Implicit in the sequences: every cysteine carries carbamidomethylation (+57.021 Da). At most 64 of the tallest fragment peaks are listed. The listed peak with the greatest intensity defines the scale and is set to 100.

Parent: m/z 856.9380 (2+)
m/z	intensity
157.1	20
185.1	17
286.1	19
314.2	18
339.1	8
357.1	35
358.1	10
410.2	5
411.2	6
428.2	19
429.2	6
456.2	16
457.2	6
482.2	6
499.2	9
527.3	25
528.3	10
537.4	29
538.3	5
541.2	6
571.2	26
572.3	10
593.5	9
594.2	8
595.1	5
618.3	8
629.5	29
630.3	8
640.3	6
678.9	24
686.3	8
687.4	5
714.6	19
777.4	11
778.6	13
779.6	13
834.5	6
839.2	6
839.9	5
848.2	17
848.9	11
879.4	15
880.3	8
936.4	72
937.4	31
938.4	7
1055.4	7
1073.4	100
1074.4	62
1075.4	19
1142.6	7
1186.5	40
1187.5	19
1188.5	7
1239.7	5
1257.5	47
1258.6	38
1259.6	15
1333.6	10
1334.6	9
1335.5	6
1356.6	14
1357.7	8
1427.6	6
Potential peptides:
* GVEAVAIHGGK(+8)DQEER(+10), probability 0.99
Modifications: a heavy SILAC label on K11 and a heavy SILAC label on R16 | Error: +0.4 ppm | Explained intensity: 82% | Backbone bonds with an ion: 12 of 15 | Source protein: Probable ATP-dependent RNA helicase DDX41 (DDX41, Q9UJV9) | Measured neutral mass: 1711.861 Da
Peak annotations: 185.1: y1, 314.2: y2, 571.2: y4, 686.3: y5, 879.4: y7, 936.4: y8, 1073.4: y9, 537.4: y9 2+, 1186.5: y10, 1257.5: y11, 629.5: y11 2+, 1356.6: y12, 678.9: y12 2+, 1427.6: y13, 714.6: y13 2+, 157.1: b2, 286.1: b3, 357.1: b4, 456.2: b5, 527.3: b6, 640.3: b7, 777.4: b8, 834.5: b9, 1142.6: b12, 1055.4: y9-H2O, 1239.7: y11-H2O, 339.1: b4-H2O, 428.2: a5, 499.2: a6, 848.2: precursor-H2O 2+, 358.1: b4 iso1, 457.2: b5 iso1, 528.3: b6 iso1, 572.3: y4 iso1, 880.3: y7 iso1, 937.4: y8 iso1, 1074.4: y9 iso1, 1187.5: y10 iso1, 1258.6: y11 iso1, 1357.7: y12 iso1

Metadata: The sample under study is from Homo sapiens. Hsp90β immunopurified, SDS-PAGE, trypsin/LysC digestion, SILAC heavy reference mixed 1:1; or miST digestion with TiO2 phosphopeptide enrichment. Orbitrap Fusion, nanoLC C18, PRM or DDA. Acquisition instrument: Orbitrap Fusion. Low-resolution MS/MS; allow 0.5 m/z on fragment masses.